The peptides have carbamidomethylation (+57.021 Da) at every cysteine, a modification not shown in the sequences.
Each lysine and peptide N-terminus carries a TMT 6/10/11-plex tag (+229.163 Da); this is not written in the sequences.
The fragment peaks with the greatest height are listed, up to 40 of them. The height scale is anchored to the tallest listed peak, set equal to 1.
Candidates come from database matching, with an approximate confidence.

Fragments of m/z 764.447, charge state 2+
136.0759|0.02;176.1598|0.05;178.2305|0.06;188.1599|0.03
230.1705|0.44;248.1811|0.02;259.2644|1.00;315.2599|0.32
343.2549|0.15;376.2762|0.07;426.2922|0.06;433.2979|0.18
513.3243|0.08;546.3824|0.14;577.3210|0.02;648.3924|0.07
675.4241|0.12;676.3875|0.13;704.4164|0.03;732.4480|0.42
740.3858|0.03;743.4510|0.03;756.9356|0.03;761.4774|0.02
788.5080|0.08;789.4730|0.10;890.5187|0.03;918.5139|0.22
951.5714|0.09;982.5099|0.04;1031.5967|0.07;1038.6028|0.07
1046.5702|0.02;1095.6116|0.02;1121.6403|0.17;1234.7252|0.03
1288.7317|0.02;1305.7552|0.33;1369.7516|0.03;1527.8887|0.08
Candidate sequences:
1. IM[Oxidation]SYIEIGK [99%]
Mods: oxidation on M2
Chemical formula: C64[13C]8H120N12[15N]2O19S
Intensity explained: 63%
Backbone bonds with an ion: 8 of 8
Species: Bacillus subtilis
Residues the ladder does not order: none
Fragment assignments:
y1 +K 376.2762
y2 +G 433.2979
y3 +I 546.3824
y4 +E 675.4241
y5 +I 788.5080
y6 +Y 951.5714
y7 +S 1038.6028
b1 +I 343.2549
b3 +M[Oxidation]S 577.3210
b4 +Y 740.3858
b6 +IE 982.5099
y8-64 1121.6403
b2-64 426.2922
b3-64 513.3243
b4-64 676.3875
b5-64 789.4730
b6-64 918.5139
b7-64 1031.5967
a1 315.2599
precursor-64^2 732.4480
precursor 1527.8887
imm Y 136.0759
whole tag 230.1705

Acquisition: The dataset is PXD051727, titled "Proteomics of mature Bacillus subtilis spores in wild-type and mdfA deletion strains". Organism of origin: Bacillus subtilis PY79. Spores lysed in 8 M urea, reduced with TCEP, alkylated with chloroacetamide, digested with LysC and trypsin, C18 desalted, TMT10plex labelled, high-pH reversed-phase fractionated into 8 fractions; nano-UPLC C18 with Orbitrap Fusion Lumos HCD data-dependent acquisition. Sample conditions: strain: PY79; material: mature spores; extract: high pH reversed-phase peptide fraction; fraction: 5. Digestion enzyme: trypsin.